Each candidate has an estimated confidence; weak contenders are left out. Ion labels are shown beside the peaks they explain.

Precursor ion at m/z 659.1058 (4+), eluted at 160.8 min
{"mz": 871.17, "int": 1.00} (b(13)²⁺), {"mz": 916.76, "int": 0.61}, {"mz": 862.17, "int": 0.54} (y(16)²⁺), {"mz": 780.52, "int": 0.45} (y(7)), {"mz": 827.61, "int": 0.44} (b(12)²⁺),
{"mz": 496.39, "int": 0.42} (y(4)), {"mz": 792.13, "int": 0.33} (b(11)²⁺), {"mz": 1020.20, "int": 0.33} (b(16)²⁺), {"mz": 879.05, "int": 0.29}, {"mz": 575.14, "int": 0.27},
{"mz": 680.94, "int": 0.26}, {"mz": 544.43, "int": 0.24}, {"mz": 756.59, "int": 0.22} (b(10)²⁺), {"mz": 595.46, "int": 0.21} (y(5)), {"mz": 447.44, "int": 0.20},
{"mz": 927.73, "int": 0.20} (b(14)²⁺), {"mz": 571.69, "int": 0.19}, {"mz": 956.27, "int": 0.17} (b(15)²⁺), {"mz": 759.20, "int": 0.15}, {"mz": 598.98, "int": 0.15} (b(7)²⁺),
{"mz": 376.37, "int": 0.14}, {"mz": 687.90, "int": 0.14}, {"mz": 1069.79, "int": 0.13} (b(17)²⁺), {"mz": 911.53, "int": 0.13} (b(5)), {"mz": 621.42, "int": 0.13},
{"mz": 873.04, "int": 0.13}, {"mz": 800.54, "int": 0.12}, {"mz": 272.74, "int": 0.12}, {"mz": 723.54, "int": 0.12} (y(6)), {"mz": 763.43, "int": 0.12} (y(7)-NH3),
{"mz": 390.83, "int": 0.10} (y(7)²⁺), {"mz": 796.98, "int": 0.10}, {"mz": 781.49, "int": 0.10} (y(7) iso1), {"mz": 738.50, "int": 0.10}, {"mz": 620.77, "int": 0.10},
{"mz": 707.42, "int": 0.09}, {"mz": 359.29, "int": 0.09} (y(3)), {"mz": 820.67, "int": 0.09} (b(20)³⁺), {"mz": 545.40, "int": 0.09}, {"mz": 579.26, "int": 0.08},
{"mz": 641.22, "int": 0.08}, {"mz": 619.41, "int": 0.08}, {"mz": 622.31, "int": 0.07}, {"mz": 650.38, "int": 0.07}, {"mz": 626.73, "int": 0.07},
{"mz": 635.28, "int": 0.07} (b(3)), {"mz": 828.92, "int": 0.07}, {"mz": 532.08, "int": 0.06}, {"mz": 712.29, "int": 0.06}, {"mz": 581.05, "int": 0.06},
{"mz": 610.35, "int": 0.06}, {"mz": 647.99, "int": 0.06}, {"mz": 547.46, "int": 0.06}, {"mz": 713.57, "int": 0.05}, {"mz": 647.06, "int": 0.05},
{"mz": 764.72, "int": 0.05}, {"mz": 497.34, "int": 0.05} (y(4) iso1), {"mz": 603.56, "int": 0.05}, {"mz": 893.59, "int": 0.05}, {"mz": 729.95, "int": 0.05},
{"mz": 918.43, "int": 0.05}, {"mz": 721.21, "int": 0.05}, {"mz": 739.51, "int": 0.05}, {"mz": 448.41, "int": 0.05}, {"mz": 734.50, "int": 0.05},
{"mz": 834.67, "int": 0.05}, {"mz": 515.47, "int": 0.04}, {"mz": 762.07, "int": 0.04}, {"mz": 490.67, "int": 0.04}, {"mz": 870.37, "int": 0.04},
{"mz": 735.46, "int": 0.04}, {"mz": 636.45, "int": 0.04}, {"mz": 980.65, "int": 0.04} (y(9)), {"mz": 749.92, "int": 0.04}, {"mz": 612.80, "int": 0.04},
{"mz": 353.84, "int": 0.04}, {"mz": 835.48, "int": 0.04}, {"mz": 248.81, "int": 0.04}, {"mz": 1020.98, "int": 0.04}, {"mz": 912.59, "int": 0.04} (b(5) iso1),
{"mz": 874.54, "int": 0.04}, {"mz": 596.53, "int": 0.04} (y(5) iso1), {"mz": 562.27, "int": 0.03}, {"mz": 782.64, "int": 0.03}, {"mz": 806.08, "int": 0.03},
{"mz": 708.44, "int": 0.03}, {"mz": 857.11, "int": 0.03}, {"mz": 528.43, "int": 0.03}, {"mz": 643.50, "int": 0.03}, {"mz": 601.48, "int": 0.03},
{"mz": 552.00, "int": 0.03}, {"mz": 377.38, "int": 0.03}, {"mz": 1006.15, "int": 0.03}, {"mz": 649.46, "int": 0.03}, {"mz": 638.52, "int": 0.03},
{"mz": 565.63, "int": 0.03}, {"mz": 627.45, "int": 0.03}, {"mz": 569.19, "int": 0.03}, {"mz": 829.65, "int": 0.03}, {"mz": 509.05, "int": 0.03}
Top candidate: [TMT6plex]-LEYFEERPFAAASIGQVHLAR [firm, 99%]
Molecular formula: C118[13C]4H186N31[15N]O33; Precursor error: -0.9 ppm; Explained intensity: 48%; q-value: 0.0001; Protein: Atypical kinase COQ8A, mitochondrial (COQ8A, Q8NI60); Organism: Homo sapiens

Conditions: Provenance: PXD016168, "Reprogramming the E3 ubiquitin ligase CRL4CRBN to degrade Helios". The origin of the sample is Homo sapiens. Conditions of this sample: run type: fraction series; strain: Jurkat; material: cells; health: T-cell acute lymphoblastic leukemia cell line; time: 4 hours; tmt channels: vehicle (DMSO) x3, ALV1 1 µM, ALV2 1 µM; fraction: 21. Enzyme: trypsin. MS/MS on Orbitrap Fusion Lumos, fragmentation by CID. Low-resolution MS/MS; allow 0.5 m/z on fragment masses.